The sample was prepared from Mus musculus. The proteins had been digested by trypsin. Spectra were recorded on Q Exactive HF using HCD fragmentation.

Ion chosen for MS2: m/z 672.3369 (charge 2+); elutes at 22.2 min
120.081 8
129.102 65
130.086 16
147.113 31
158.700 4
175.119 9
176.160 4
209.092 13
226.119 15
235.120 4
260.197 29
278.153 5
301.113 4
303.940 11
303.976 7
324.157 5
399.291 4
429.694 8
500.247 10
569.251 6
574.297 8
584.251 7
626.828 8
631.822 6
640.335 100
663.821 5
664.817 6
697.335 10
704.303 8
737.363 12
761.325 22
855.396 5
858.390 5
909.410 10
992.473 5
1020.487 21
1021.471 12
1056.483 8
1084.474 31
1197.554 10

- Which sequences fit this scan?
  RDVEGM[Oxidation]GPPEIK [confident]

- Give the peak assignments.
  y1-H2O: 129.102
y1-NH3: 130.086
y1: 147.113
y2: 260.197
internal-PPE: 324.157
b8 2+: 429.694
b4: 500.247
precursor-CH4SO 2+: 640.335
precursor-NH3 2+: 663.821
b6: 704.303
b7: 761.325
a10: 1056.483
b10: 1084.474
b11: 1197.554

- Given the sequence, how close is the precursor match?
  We calculate m/z 672.3348, so the error is +3.1 ppm.

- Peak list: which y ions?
  y1 and y2.

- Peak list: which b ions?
  b4, b6, b7, b8, b10 and b11.